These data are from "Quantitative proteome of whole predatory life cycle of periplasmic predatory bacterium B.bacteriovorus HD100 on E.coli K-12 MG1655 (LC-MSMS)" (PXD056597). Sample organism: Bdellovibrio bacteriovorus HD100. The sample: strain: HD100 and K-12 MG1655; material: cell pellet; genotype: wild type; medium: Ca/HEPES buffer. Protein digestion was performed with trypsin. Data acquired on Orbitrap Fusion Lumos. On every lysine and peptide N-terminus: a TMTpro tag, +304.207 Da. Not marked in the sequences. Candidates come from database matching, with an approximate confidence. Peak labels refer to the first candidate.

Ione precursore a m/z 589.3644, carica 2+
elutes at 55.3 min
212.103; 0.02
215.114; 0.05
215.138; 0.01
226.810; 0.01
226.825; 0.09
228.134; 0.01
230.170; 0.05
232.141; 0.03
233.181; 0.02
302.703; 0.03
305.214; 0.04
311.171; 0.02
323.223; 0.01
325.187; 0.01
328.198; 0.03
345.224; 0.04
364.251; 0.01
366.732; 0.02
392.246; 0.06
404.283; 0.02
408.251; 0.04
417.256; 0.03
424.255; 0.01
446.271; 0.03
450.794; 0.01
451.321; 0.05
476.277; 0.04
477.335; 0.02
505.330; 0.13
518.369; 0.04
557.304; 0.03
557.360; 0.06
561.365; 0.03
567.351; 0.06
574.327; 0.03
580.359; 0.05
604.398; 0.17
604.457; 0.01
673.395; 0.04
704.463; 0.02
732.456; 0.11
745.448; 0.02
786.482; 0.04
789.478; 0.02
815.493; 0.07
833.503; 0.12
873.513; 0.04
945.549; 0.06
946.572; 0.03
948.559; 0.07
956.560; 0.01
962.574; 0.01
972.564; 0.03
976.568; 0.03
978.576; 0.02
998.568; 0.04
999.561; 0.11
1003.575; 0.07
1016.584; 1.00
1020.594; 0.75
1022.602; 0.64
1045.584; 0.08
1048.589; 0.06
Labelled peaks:
232.141 → y(2)
345.224 → y(3)
446.271 → y(4)
574.327 → y(5)
673.395 → y(6)
786.482 → y(7)
392.246 → b(1)
505.330 → b(2)
604.398 → b(3)
732.456 → b(4)
833.503 → b(5)
215.114 → y(2)-17
328.198 → y(3)-17
557.304 → y(5)-17
815.493 → b(5)-18
364.251 → a(1)
477.335 → a(2)
704.463 → a(4)
580.359 → precursor-18(2+)
305.214 → intact tag
Best match: SLVQTIGR, 0.99
Modifications: only the fixed ones | Formula: C45[13C]7H93N13[15N]2O15 | Theoretical neutral mass: 1176.7151 Da | Precursor error: -0.7 ppm | Explained intensity: 23% | Cleavages seen: 6 of 7 | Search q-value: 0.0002 | From protein: UvrABC system protein B (uvrB, Q6MKS1) | Protein positions: 592-599 | Residues whose order the peaks leave open: G7-R8